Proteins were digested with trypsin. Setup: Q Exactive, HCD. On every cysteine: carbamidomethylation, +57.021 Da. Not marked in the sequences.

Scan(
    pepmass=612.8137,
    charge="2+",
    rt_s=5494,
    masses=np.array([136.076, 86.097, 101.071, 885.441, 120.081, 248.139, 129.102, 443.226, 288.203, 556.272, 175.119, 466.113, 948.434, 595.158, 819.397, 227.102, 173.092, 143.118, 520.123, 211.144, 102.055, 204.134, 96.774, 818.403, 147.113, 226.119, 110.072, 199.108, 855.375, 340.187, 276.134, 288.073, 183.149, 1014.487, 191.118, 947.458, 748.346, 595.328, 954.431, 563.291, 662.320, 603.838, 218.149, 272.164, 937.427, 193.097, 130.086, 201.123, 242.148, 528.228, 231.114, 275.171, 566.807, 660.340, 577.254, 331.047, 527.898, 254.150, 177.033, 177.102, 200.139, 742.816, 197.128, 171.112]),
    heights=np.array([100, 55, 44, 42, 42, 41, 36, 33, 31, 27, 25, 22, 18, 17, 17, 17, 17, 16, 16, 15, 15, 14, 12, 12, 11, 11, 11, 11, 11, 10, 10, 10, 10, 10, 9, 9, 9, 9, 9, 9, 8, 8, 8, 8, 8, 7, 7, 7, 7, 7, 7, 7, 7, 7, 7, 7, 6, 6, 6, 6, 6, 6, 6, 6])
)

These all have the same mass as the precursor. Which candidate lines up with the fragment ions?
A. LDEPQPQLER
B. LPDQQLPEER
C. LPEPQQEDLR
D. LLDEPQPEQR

C; LPEPQQEDLR. Matched b and y ions: 2 for A, 4 for B, 9 for C and 2 for D.

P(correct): 99%
Peak assignments: y1 = 175.119, y2 = 288.203, y7 = 885.441, y7²⁺ = 443.226, y8 = 1014.487, y9²⁺ = 556.272, b2 = 211.144, b3 = 340.187, b8 = 937.427, a2 = 183.149, imm(L/I) = 86.097, imm(Q) = 101.071, imm(E) = 102.055